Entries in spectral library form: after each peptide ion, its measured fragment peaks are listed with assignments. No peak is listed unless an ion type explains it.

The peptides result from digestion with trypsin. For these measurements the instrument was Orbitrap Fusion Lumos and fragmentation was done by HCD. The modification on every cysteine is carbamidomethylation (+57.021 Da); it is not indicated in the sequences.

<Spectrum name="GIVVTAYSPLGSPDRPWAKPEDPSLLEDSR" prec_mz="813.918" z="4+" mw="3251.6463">
<masses>171.112 173.128 183.149 201.123 211.143 251.102 262.150 270.181 336.155 341.254 342.129 369.249 371.229 629.301 821.414 821.748 850.424 904.778 916.472 928.458 948.481 962.141 995.168 995.500 1031.500 1054.522 1055.024 1126.549 1160.544 1183.086 1231.617 1257.596 1275.134</masses>
<heights>1781 1107 845 1043 753 869 5278 6216 760 759 922 1196 1625 2274 3652 6270 2445 2605 10000 2136 1199 1982 773 2349 981 1148 2527 2815 721 1035 5425 5132 1873</heights>
<ann>"b2" "int VT-28" "int PL-28" "int VT" "int PL" "int YS" "y2" "b3" "int TAY" "a4" "int PED" "b4" "int VVTA" "y11^2+" "y22^3+" "y22^3+ isotope" "y23^3+" "y24^3+" "y8" "y25^3+" "y16^2+" "y26^3+" "y27^3+" "y27^3+ isotope" "y9" "y18^2+" "y18^2+ isotope" "y20^2+" "y10" "y21^2+" "y22^2+" "y11" "y23^2+"</ann>
</Spectrum>
How sure: high, 99%

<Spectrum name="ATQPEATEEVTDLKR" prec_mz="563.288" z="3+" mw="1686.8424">
<masses>155.081 175.119 283.140 527.249 581.307 632.371 645.829 646.328 694.357 731.442 749.380 749.875 860.476 989.527 1090.566 1161.609</masses>
<heights>4764 5282 2377 1202 1523 2868 1365 1453 10000 1939 1462 2520 1560 1326 1867 2202</heights>
<ann>"b2-18" "y1" "b3-18" "b5" "y10^2+" "y5" "y11^2+" "y11^2+ isotope" "y12^2+" "y6" "y13-18^2+" "y13-17^2+" "y7" "y8" "y9" "y10"</ann>
</Spectrum>
How sure: high, 99%

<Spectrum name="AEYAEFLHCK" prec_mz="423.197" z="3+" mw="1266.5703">
<masses>120.080 129.102 130.086 136.075 147.112 173.092 201.087 207.112 235.107 251.150 289.133 298.096 307.143 348.156 352.681 364.149 398.219 408.197 444.202 452.722 534.253 557.286 704.354 815.387 833.396 904.435</masses>
<heights>1447 1213 489 10000 1499 7397 3489 3899 1925 317 321 978 2910 486 585 775 341 936 3369 759 848 1411 3052 858 2089 2347</heights>
<ann>"F immonium" "y1-18" "y1-17" "Y immonium" "y1" "a2" "b2" "int YA-28" "int YA" "int LH" "y2-18" "int HC" "y2" "int AEF" "y5^2+" "b3" "int FLH" "y6-18^2+" "y3" "y7^2+" "y8^2+" "y4" "y5" "y6-18" "y6" "y7"</ann>
</Spectrum>
How sure: high, 99%